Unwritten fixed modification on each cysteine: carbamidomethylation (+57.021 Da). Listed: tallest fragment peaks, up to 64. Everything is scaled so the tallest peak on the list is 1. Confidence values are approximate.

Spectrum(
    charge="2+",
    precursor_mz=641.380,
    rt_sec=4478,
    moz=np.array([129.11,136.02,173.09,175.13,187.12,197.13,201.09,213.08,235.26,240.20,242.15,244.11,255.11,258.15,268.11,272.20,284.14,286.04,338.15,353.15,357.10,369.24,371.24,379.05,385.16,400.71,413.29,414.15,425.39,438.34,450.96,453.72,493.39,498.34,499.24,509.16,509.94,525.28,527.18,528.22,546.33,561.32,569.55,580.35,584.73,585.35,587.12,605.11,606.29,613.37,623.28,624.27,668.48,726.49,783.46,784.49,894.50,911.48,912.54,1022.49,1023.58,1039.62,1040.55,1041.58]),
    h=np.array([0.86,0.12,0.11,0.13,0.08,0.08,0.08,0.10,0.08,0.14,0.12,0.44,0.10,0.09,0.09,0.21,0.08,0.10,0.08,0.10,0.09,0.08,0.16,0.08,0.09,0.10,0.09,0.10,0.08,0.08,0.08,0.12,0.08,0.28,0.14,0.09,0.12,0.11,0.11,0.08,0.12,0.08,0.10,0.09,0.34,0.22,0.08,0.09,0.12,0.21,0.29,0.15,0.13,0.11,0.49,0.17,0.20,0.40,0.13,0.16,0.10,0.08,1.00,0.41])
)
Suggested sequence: IKEQGLDIIPR (secure, 99%)
PTMs: none
Elemental formula: C57H100N16O17
Theoretical neutral mass: 1280.7452 Da
Share of listed intensity explained: 43%
Observed mass: 1280.745 Da
Order taken from the database: none
Annotated peaks:
  175.13 y1
  272.20 y2
  385.16 y3
  498.34 y4
  613.37 y5
  726.49 y6
  783.46 y7
  911.48 y8
  1040.55 y9
  584.73 y10++
  242.15 b2
  371.24 b3
  499.24 b4
  255.11 y2-NH3
  894.50 y8-NH3
  353.15 b3-H2O
  912.54 y8 isotope
  1041.58 y9 isotope

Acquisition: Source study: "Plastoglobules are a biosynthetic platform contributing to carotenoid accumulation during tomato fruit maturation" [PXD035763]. Taxon: Solanum lycopersicum. Conditions of this sample: strain: Micro-Tom; material: fruit plastoglobules. Enzymatic digestion was performed using trypsin. The data come from Orbitrap Exploris 480. Low-resolution MS/MS; allow 0.5 m/z on fragment masses.